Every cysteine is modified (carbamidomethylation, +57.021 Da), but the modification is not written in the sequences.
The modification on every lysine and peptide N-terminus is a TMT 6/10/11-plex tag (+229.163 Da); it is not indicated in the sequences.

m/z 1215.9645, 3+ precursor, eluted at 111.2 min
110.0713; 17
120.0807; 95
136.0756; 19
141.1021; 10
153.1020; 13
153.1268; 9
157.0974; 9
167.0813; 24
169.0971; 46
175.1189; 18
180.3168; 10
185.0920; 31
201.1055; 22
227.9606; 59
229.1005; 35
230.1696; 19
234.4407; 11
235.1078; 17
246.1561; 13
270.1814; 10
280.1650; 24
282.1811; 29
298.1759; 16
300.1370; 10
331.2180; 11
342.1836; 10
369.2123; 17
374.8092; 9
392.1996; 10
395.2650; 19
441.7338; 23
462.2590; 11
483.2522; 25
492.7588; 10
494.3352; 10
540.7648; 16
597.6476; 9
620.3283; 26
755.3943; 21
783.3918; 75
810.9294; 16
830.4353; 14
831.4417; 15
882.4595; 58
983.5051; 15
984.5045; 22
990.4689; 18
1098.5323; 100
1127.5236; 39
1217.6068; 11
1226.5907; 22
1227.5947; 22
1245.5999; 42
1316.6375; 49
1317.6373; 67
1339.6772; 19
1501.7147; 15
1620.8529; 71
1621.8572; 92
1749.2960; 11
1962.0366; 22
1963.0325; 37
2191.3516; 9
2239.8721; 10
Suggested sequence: TMTGYVTDFAPSIAPMIPALIVHCVNEIEAR
Est. probability: 99%
Molecular formula: C160[13C]4H262N39[15N]O47S3; Precursor mass error: +3.0 ppm; Bond coverage: 18 of 30; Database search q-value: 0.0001; Protein's organism: Drosophila melanogaster; Precursor neutral mass: 3644.872 Da; Residues whose order the peaks leave open: T3-G4, P11-A14, P15-I17, P18-L20, V25-E29
Peak annotations:
H immonium	110.0713
F immonium	120.0807
Y immonium	136.0756
AP-CO internal	141.1021
PS-CO internal	157.0974
PS-H2O internal	167.0813
AP internal	169.0971
y1	175.1189
PS internal	185.0920
PM-CO internal	201.1055
PM internal	229.1005
cleaved tag	230.1696
y2	246.1561
PSI-H2O internal	280.1650
IAP internal	282.1811
PSI internal	298.1759
APM internal	300.1370
b1	331.2180
PMI internal	342.1836
APSI internal	369.2123
IPAL internal	395.2650
b2	462.2590
PALIV internal	494.3352
b4	620.3283
a5	755.3943
b5	783.3918
y14^2+	810.9294
y7	830.4353
y7 iso1	831.4417
b6	882.4595
b7	983.5051
y8	990.4689
b8	1098.5323
y9	1127.5236
a9	1217.6068
y10	1226.5907
b9-H2O	1227.5947
b9	1245.5999
b10	1316.6375
b10 iso1	1317.6373
y11	1339.6772
y14	1620.8529
y14 iso1	1621.8572
y17	1962.0366
y17 iso1	1963.0325

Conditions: The sample analysed here came from Drosophila melanogaster. Recorded for this sample: material: embryos; time: 18-24 h after egg laying; extract: anti-HA immunoprecipitation; mixed conditions: BRWD3-HA IP and Oregon-R control IP, 3 replicates each. Proteins were subjected to digestion with trypsin. Acquisition details: instrument Orbitrap Fusion, fragmentation HCD.